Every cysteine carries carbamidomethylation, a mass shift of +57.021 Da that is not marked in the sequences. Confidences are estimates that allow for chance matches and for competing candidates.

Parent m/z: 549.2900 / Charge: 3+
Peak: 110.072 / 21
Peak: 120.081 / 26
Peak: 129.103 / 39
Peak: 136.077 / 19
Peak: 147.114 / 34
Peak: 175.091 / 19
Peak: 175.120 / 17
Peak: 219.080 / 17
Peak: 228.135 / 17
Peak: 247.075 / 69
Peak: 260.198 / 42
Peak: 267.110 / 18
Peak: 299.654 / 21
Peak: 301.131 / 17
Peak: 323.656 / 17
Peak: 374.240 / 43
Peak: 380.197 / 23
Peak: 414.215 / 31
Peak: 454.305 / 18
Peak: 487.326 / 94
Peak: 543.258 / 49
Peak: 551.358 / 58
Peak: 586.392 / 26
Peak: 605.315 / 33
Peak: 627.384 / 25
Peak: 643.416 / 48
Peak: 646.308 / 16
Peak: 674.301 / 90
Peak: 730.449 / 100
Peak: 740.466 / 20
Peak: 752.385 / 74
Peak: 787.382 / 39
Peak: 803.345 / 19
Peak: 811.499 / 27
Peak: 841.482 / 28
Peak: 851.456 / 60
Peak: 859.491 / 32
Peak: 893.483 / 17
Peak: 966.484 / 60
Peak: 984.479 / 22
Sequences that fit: {"LYHEMIESGVINLK": 0.90}
Mods: none
Calculated mass: 1644.8545 Da
Mass error: -3.9 ppm
Intensity explained: 56%
Bonds covered: 11 of 13
Species: Homo sapiens
Measured neutral mass: 1644.848 Da
Residues the ladder does not order: L1-H3
Matched peaks: y1 147.114; y2 260.198; y3 374.240; y4 487.326; y5 586.392; y6 643.416; y7 730.449; y8 859.491; b3 414.215; b4 543.258; b5 674.301; b6 787.382; y1-H2O 129.103; y8-H2O 841.482; a5 646.308; internal IN 228.135; internal HE 267.110; internal YH 301.131; Imm-H 110.072; Imm-Y 136.077

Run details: The sample is from Homo sapiens. The method of fragmentation was HCD.